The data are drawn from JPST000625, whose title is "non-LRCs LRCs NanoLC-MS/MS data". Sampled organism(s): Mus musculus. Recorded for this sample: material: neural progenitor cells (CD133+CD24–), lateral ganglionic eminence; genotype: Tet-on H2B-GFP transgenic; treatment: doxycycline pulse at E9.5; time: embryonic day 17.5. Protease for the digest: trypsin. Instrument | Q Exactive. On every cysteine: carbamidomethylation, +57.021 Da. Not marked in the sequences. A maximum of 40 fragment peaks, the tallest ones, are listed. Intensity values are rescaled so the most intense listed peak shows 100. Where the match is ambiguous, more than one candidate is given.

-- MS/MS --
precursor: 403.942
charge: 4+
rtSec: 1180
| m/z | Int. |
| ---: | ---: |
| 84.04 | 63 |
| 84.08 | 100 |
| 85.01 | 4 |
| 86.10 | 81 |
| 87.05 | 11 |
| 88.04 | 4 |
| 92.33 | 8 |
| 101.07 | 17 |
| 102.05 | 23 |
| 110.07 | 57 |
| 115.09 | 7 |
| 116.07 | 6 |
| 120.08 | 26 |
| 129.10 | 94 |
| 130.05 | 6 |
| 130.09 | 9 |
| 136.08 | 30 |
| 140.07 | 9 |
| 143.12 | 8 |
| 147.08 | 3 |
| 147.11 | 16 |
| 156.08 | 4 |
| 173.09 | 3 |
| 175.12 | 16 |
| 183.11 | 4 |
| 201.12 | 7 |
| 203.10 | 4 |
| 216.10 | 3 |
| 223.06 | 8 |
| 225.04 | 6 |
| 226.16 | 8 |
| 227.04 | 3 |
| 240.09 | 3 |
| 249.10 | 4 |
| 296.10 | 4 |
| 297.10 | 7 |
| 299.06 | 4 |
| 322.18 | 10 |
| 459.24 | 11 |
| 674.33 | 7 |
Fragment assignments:
175.12	y1
322.18	y2
459.24	y3
674.33	y5
203.10	a2
84.04	imm(E-H2O)
87.05	imm(N)
101.07	imm(Q)
102.05	imm(E)
110.07	imm(H)
120.08	imm(F)
Sequence: TEHNQVETSQHFR
Chance of being right: 90%
Not ruled out: none found
Mods: none
Cleavages seen: 4 of 12
Species: Mus musculus
Precursor neutral mass: 1611.739 Da